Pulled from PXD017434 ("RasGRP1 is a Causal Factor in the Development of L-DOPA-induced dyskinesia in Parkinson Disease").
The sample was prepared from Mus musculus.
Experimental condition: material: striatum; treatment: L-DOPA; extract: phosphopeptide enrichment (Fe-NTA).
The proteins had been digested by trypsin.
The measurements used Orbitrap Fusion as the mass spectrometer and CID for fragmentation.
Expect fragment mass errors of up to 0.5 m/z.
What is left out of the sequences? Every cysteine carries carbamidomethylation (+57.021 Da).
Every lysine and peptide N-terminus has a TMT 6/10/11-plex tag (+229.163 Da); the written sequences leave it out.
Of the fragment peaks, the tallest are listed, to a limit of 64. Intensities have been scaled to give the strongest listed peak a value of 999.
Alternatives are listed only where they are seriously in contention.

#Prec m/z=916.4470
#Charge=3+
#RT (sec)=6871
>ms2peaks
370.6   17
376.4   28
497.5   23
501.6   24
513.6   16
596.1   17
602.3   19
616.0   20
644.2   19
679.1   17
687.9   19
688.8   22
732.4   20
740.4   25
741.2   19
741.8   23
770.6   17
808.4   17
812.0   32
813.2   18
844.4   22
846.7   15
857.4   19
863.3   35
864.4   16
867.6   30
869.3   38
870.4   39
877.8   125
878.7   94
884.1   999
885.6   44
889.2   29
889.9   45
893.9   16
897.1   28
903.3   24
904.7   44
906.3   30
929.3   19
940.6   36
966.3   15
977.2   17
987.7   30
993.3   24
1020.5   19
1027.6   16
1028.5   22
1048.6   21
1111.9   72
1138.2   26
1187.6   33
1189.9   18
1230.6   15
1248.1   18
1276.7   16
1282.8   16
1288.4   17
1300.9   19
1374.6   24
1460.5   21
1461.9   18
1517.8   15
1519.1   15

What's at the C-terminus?
The residue is lysine (K).

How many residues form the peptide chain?
The peptide is 21 residues long.

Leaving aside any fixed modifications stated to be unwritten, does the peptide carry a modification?
Modified: yes (phosphorylation on S17).

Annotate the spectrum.
376.4: y_1
1374.6: y_10
904.7: y_13++
1187.6: b_10
1276.7: y_10-H3PO4
812.0: y_12-H3PO4++
884.1: precursor-H3PO4+++

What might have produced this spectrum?
AAETPAVASCWSGPQVS[+79.9663]PEHK
Confidence: almost certain
Lower-ranked matches: none found

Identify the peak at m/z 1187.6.
Ion: b_10. m/z: 1187.6. Corresponds to the first 10 residues (AAETPAVASC), charge 1+.

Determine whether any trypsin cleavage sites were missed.
Missed sites: 0.